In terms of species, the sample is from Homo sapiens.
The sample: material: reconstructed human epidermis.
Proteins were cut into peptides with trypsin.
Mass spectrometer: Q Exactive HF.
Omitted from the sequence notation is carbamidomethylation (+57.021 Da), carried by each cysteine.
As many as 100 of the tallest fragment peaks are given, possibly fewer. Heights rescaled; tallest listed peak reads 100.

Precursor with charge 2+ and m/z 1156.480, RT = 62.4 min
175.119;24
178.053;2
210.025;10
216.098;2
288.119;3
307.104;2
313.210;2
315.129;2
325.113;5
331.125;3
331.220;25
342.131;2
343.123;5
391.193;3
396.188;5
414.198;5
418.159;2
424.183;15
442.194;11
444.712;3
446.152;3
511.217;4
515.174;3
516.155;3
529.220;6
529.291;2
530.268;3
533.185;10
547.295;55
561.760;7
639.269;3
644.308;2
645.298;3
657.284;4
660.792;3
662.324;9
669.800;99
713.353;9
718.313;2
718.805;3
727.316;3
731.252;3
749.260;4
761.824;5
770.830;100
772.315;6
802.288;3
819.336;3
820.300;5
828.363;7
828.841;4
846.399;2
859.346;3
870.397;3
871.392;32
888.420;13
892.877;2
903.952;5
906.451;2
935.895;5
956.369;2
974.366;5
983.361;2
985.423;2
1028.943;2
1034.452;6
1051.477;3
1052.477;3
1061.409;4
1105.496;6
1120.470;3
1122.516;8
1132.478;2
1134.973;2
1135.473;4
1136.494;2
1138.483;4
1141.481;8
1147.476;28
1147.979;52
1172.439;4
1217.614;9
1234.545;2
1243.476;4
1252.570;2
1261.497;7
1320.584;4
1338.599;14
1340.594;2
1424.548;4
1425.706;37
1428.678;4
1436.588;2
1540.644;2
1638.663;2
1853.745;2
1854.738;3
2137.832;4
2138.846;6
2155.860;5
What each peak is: 175.119: y1 +R, 331.220: y2 +R, 547.295: y4 +SE, 662.324: y5 +D, 888.420: y7 +PE, 1051.477: y8 +Y, 1122.516: y9 +A, 1338.599: y11 +SE, 669.800: y11++, 727.316: y12++ +D, 1540.644: y13 +S, 770.830: y13++, 935.895: y16++ +SQD, 985.423: y17++ +V, 1028.943: y18++ +S, 343.123: b4, 442.194: b5 +V, 529.220: b6 +S, 657.284: b7 +Q, 772.315: b8 +D, 859.346: b9 +S, 974.366: b10 +D, 1061.409: b11 +S, 1261.497: b13 +EA, 1424.548: b14 +Y, 2137.832: b20, 313.210: y2-H2O, 529.291: y4-H2O, 530.268: y4-NH3, 644.308: y5-H2O, 645.298: y5-NH3, 870.397: y7-H2O, 871.392: y7-NH3, 1034.452: y8-NH3, 1105.496: y9-NH3, 1234.545: y10-NH3, 1320.584: y11-H2O, 660.792: y11-H2O++, 1436.588: y12-NH3, 718.313: y12-H2O++, 718.805: y12-NH3++, 761.824: y13-H2O++, 1638.663: y14-NH3, 819.336: y14-H2O++, 1853.745: y16-NH3, 325.113: b4-H2O, 424.183: b5-H2O, 511.217: b6-H2O, 639.269: b7-H2O, 956.369: b10-H2O, 1172.439: b12-H2O, 1243.476: b13-H2O, 315.129: a4, 414.198: a5, 1147.476: precursor-H2O++, 1147.979: precursor-NH3++, 216.098: int. SQ, 288.119: int. SEA, 331.125: int. SQD, 342.131: int. PED, 418.159: int. SQDS, 446.152: int. QDSD, 1052.477: y8 isotope, 1854.738: y16-NH3 isotope, 2138.846: b20 isotope
First choice: [-17.0265]-QGSSVSQDSDSEAYPEDSERR (prob. 99%)
Modifications: cyclisation to pyroglutamate on the N-terminus
Formula: C91H138N28O43
Share of listed intensity explained: 79%
Backbone bonds with an ion: 16 of 20
Source protein: Filaggrin (FLG, P20930)
Location: 3859-3879
Organism: Homo sapiens